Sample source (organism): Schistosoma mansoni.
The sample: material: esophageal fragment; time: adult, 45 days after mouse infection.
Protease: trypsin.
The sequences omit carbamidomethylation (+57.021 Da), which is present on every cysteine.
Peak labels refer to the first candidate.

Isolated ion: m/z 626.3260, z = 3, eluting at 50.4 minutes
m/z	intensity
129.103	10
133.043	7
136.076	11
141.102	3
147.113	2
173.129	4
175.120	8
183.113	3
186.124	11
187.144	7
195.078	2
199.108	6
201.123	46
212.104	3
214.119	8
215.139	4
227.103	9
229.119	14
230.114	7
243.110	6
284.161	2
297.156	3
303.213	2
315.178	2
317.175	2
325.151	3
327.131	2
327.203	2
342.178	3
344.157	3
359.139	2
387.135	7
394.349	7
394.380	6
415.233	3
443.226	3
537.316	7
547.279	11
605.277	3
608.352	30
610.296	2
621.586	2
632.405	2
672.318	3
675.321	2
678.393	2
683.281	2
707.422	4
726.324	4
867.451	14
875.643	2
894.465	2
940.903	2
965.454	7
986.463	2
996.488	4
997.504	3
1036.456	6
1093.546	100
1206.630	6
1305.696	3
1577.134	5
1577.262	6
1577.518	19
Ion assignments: 147.113: y(1); 303.213: y(2); 537.316: y(4); 608.352: y(5); 707.422: y(6); 867.451: y(7); 996.488: y(8); 1093.546: y(9); 547.279: y(9)^2+; 1206.630: y(10); 1305.696: y(11); 229.119: b(2); 129.103: y(1)-H2O; 201.123: a(2); 186.124: internal-NV-CO; 187.144: internal-LT-CO; 199.108: internal-PE-CO; 212.104: internal-TQ-H2O; 214.119: internal-NV; 215.139: internal-LT; 227.103: internal-PE; 230.114: internal-TQ; 243.110: internal-QN; 327.203: internal-NVL; 342.178: internal-QNV; 344.157: internal-TQN; 387.135: internal-PEC; 443.226: internal-TQNV; 133.043: imm C(cam); 136.076: imm Y
Candidate sequences:
* DLTQNVLPECVAAYRK, 99%
PTMs: only the fixed ones; Precursor mass error: +2.6 ppm; Matched intensity: 73%; Bond coverage: 11 of 15; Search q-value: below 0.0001; Order not shown by the fragments: D1-L2, T3-N5, A13-Y14